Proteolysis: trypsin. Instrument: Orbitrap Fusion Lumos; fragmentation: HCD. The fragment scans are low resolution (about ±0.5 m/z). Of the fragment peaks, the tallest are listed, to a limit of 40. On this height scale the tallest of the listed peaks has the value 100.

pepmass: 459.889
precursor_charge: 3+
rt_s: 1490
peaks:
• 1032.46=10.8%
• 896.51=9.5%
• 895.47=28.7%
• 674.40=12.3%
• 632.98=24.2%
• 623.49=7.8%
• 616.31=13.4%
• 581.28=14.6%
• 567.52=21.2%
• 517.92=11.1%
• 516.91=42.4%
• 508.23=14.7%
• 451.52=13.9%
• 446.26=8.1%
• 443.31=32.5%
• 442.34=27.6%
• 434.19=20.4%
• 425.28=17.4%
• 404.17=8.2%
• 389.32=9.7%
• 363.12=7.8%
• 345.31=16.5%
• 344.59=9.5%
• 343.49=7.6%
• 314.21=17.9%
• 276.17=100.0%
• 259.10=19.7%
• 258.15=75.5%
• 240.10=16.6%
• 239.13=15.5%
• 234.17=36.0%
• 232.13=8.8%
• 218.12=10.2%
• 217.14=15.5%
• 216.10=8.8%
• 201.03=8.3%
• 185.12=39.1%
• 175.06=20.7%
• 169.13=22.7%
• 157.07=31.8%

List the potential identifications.
1. LMTHGEQFAESK | 99%

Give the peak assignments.
- 216.10: y(2)-H2O
- 217.14: a(2) or y(2)-NH3
- 234.17: y(2)
- 363.12: y(3)
- 434.19: y(4)
- 516.91: y(9)++
- 567.52: y(10)++
- 581.28: y(5)
- 616.31: b(11)++
- 632.98: y(11)++
- 895.47: y(8)
- 896.51: y(8) iso1
- 1032.46: y(9)

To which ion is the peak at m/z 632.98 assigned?
m/z 632.98 is due to y(11)++, that is, the last 11 residues (MTHGEQFAESK), charge 2+.